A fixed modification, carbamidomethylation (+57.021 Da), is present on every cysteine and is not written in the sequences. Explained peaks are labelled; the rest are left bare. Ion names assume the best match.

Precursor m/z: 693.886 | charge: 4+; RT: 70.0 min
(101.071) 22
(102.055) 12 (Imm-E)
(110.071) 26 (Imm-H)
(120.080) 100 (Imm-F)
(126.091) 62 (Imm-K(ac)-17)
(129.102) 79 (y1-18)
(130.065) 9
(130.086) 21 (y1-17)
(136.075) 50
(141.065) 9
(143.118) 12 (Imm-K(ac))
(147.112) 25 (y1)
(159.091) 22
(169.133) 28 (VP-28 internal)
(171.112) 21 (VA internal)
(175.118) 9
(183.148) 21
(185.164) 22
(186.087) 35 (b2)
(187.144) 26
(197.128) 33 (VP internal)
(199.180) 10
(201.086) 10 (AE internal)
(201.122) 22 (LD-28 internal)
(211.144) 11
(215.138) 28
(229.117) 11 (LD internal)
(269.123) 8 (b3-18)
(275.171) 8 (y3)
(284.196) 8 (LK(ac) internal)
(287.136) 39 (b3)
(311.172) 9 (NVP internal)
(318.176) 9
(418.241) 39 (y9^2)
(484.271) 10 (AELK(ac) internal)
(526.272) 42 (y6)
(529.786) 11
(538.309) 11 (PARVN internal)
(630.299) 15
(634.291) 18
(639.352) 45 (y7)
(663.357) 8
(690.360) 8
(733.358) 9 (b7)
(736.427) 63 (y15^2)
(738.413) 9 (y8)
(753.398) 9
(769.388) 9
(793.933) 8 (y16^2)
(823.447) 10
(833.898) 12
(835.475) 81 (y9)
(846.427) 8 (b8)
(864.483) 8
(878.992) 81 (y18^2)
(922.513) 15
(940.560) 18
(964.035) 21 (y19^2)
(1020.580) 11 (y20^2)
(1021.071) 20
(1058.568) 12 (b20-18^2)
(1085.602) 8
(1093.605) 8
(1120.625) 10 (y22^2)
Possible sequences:
1. ANTFVAELK(ac)GLDPARVNVPVIGGHAGK - firm, 99%
Modified residues: acetylation on K9 | Molecular formula: C124H202N36O36 | Theoretical neutral mass: 2771.5082 Da | Share of listed intensity explained: 71% | Bonds covered: 14 of 26 | Species: Homo sapiens | Residues whose order the peaks leave open: A1-N2, F4-V5, A6-E7, G10-L11, P13-V18, G22-H24, A25-G26

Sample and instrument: The sample under study is from Homo sapiens. Conditions of this sample: material: ejaculated spermatozoa. Enzymatic digestion was performed using trypsin. Acquired with HCD fragmentation.